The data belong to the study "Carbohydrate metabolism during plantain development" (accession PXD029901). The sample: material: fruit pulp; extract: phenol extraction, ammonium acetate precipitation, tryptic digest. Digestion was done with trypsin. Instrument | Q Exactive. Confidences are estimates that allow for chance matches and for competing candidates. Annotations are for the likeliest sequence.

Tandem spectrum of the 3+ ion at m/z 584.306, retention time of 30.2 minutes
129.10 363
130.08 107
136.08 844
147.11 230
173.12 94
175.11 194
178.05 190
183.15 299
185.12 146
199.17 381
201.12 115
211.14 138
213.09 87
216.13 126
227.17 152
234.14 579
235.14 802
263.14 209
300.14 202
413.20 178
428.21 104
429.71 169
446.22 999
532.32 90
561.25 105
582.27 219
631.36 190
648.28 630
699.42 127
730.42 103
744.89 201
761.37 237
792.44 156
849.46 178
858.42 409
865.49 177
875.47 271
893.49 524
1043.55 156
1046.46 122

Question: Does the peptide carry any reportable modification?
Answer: None.

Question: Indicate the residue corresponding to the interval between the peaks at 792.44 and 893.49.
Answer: Subtraction gives 101.05, which matches the residue mass of threonine (T) (101.05).

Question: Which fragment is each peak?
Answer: 147.11 y1 +K | 234.14 y2 +S | 446.22 y4 +PD | 561.25 y5 +D | 648.28 y6 +S | 761.37 y7 +I | 858.42 y8 +P | 429.71 y8^2 | 744.89 y13^2 | 263.14 b2 +YV | 532.32 b4 +IR | 792.44 b6 +PY | 893.49 b7 +T | 129.10 y1-H2O | 130.08 y1-NH3 | 428.21 y4-H2O | 875.47 b7-H2O | 235.14 a2 | 865.49 a7 | 183.15 internal PI-CO | 201.12 internal IS | 211.14 internal PI | 213.09 internal DP | 413.20 internal PISD | 136.08 imm Y

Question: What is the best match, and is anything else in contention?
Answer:
* YVIRPYTPISDPDSK: 0.99

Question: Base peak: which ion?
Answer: Peak m/z 446.22 -> y4: the last 4 residues (PDSK), charge 1+.